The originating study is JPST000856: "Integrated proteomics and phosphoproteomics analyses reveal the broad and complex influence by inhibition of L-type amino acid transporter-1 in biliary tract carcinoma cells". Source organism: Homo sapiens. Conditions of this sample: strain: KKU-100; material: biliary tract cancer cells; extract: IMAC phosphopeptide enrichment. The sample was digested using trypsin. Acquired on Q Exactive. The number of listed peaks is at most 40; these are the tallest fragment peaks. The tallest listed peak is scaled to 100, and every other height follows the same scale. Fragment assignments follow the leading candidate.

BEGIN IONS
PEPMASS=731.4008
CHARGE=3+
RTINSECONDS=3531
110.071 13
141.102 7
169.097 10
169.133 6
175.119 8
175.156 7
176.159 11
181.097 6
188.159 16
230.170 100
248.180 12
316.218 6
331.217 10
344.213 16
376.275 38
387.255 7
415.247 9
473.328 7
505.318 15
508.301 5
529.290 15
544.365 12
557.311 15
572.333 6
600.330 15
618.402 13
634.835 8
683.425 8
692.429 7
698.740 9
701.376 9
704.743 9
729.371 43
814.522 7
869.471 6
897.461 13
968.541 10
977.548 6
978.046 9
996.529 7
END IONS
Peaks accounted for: {"376.275": "y1 +K(+229.16)", "505.318": "y2 +E", "618.402": "y3 +L", "344.213": "b1 +(+229.16)-N", "415.247": "b2 +A", "529.290": "b3 +N", "600.330": "b4 +A", "729.371": "b5 +E", "897.461": "b7 +PA", "996.529": "b8 +V", "814.522": "y5-H3PO4", "683.425": "y10-H3PO4++", "316.218": "a1", "387.255": "a2", "572.333": "a4", "701.376": "a5", "869.471": "a7", "968.541": "a8", "698.740": "precursor-H3PO4+++", "141.102": "internal PA-CO", "169.097": "internal PA", "230.170": "tag ion"}
Rank 1: (+229.16)-NANAEPAVQRT(+79.97)LLEK(+229.16) (prob. 99%)
Calculated mass: 2191.1768 Da; Explained intensity: 69%; Protein match: CD99 antigen (CD99, P14209)